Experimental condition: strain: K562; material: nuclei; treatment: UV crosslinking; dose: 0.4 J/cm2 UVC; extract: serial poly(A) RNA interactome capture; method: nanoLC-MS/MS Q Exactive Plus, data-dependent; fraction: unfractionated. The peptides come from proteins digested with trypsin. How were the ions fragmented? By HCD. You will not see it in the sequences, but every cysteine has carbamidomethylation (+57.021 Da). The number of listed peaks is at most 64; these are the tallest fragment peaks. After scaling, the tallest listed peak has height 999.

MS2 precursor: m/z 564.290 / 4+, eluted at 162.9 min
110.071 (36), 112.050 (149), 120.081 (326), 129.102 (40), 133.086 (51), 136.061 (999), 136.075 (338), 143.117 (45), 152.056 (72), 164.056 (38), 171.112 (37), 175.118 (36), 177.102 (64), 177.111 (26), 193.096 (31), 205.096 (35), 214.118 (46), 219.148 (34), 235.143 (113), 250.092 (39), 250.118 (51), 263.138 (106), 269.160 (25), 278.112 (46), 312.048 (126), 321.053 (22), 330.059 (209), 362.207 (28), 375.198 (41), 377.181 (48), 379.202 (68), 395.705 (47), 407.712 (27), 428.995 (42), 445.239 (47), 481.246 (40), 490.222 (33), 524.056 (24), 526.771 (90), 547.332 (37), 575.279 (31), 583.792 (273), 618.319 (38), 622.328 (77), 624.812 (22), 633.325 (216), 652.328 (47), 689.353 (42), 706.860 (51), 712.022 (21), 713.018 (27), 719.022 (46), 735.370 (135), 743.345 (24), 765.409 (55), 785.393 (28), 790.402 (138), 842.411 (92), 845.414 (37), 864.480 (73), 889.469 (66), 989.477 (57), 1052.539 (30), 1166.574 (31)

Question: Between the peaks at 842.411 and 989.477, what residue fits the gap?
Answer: Between the peaks lies a gap of 147.066, matching phenylalanine (F), for which the residue mass is 147.068.

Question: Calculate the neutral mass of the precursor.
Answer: 2253.131 Da, calculated as (m/z − 1.00728) × 4.

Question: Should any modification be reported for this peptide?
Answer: No, none to report.

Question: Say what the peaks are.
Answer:
175.118	y(1) +R
375.198	y(3) +AE
490.222	y(4) +D
618.319	y(5) +K
689.353	y(6) +A
790.402	y(7) +T
395.705	y(7) 2+
889.469	y(8) +V
445.239	y(8) 2+
1052.539	y(9) +Y
526.771	y(9) 2+
1166.574	y(10) +N
583.792	y(10) 2+
633.325	y(11) 2+ +V
706.860	y(12) 2+ +F
735.370	y(13) 2+ +G
845.414	y(15) 2+ +GY
719.022	y(20) 3+
171.112	b(2) +VA
622.328	b(7)
785.393	b(8) +Y
842.411	b(9) +G
989.477	b(10) +F
575.279	y(10)-NH3 2+
624.812	y(11)-NH3 2+
143.117	a(2)
177.102	internal GF-CO
205.096	internal GF
214.118	internal VN
235.143	internal YV-CO
250.118	internal NY-CO
263.138	internal YV
278.112	internal NY
377.181	internal VNY
110.071	imm. H
120.081	imm. F
136.075	imm. Y

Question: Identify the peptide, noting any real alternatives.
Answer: VAGHSLGYGFVNYVTAKDAER, probability 99%

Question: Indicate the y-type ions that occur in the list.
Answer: y1, y3, y4, y5, y6, y7, y8, y9, y10, y11, y12, y13, y15 and y20.